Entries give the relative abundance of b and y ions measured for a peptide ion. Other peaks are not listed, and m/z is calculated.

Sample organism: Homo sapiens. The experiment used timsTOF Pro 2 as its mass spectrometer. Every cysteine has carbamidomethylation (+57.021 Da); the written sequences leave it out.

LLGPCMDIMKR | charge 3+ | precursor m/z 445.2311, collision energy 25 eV
227.18   310 = b2+, 303.21   468 = y2+, 434.25   342 = y3+, 477.22   418 = y7++, 525.75   437 = y8++, 547.34   639 = y4+, 554.26   1000 = y9++, 610.80   405 = y10++,
662.37   405 = y5+, 793.41   842 = y6+, 953.44   361 = y7+

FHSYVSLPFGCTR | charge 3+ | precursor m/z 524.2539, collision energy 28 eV
285.13   468 = b2+, 361.17   177 = b6++, 369.17   306 = y6++, 372.17   81 = b3+, 436.20   298 = y3+, 493.22   597 = y4+, 535.23   81 = b4+, 634.30   524 = b5+,
640.29   234 = y5+, 721.33   81 = b6+, 737.34   1000 = y6+, 834.41   81 = b7+

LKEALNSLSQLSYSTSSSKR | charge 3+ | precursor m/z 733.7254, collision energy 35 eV
282.66   577 = y5++, 303.21   673 = y2+, 371.23   404 = b3+, 376.70   721 = y7++, 378.72   260 = b7++, 390.25   423 = y3+, 442.27   461 = b4+, 458.23   433 = y8++,
477.28   414 = y4+, 478.77   394 = b9++, 501.75   856 = y9++, 542.80   481 = b10++, 555.35   442 = b5+, 558.29   452 = y10++, 564.31   1000 = y5+, 599.35   96 = b11++,
622.32   106 = y11++, 665.36   433 = y6+, 665.83   885 = y12++, 669.39   289 = b6+, 722.38   250 = y13++, 752.39   865 = y7+, 756.43   596 = b7+, 765.89   240 = y14++,
818.43   414 = b15++, 869.51   385 = b8+, 879.46   250 = y16++, 914.97   731 = y17++, 915.45   250 = y8+, 956.54   721 = b9+, 979.49   481 = y18++, 1002.49   346 = y9+,
1013.03   115 = b19++, 1043.54   356 = y19++, 1084.60   558 = b10+, 1115.57   539 = y10+, 1197.68   202 = b11+, 1243.63   327 = y11+, 1330.66   115 = y12+, 1443.74   298 = y13+,
1534.81   654 = b14+

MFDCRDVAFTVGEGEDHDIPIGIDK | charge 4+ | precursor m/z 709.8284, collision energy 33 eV
279.12   449 = b2+, 355.64   809 = b5++, 375.22   719 = y3+, 413.15   124 = b6++, 432.25   753 = y4+, 462.69   674 = b7++, 498.21   124 = b8++, 504.28   483 = y9++,
554.17   629 = b4+, 571.74   483 = b9++, 622.27   247 = b10++, 642.38   787 = y6+, 654.83   719 = y12++, 700.31   978 = b12++, 710.27   247 = b5+, 719.35   607 = y13++,
747.86   775 = y14++, 755.47   326 = y7+, 793.34   562 = b14++, 797.39   348 = y15++, 847.92   270 = y16++, 870.49   112 = y8+, 921.45   1000 = y17++, 924.37   112 = b7+,
995.41   303 = b8+, 1007.55   607 = y9+, 1122.58   124 = y10+, 1142.48   281 = b9+, 1243.52   483 = b10+